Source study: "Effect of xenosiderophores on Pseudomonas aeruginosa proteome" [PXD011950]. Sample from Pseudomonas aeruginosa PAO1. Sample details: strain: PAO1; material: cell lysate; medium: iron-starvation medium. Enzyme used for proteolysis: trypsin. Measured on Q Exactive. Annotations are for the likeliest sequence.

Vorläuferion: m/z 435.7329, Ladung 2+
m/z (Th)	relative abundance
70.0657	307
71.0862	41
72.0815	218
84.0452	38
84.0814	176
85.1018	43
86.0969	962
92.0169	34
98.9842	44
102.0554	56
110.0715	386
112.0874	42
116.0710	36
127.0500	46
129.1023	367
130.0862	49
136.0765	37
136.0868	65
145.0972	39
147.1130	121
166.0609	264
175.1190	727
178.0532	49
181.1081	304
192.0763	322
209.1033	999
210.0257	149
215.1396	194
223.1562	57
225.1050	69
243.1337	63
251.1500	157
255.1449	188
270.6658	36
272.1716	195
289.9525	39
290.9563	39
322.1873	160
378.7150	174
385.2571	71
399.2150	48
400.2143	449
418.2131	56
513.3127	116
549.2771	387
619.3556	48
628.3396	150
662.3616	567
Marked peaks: 175.1190: y1, 272.1716: y2, 549.2771: y4, 662.3616: y5, 400.2143: y6++, 209.1033: b2, 322.1873: b3, 255.1449: y2-NH3, 181.1081: a2, 223.1562: internal-HL-CO, 251.1500: internal-HL, 70.0657: immonium P, 86.0969: immonium L/I, 110.0715: immonium H, 112.0874: immonium R-NH3, 136.0765: immonium Y
Proposed sequence: AHLYNPR
Estimated confidence: very high
Molecular formula: C39H59N13O10; Theoretical neutral mass: 869.4508 Da; Precursor mass error: +0.5 ppm; Matched intensity: 64%; Bonds covered: 5 of 6; Source protein: Cytochrome c oxidase, cbb3-type, CcoO subunit (ccoO1, Q9I3G4); Species: Pseudomonas aeruginosa; Measured neutral mass: 869.451 Da; Order not fixed by the main ion series: Y4-N5